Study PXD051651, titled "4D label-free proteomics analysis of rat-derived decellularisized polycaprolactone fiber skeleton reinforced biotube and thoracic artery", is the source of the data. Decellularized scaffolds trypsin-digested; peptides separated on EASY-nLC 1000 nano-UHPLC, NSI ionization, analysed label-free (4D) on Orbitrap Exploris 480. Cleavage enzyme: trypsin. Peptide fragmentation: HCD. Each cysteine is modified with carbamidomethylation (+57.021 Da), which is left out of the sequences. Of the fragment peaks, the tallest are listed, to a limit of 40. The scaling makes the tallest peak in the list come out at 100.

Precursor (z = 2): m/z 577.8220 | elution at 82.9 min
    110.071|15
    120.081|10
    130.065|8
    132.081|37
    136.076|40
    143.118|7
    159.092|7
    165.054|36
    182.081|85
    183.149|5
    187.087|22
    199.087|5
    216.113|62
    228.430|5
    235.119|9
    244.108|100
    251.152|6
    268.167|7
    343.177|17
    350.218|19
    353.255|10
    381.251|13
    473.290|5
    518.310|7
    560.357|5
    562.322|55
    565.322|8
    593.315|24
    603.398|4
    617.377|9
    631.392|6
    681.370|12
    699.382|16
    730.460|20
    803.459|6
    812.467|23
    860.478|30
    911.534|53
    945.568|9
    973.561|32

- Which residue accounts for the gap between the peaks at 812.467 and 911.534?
  The spacing of 99.067 matches valine (V), whose residue mass is 99.068.

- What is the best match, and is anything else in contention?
  GWVIHPLGLY
Certainty: 0.99

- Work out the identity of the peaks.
  imm H (110.071), imm Y (136.076), imm W (159.092), y1 (182.081), a2 (216.113), int HP (235.119), b2 (244.108), int IH (251.152), int PLG (268.167), b3 (343.177), int VIH (350.218), int PLGL (381.251), y5 (562.322), a5 (565.322), b5 (593.315), y6 (699.382), b7 (803.459), y7 (812.467), b8 (860.478), y8 (911.534), a9 (945.568), b9 (973.561)

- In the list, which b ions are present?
  b2, b3, b5, b7, b8 and b9.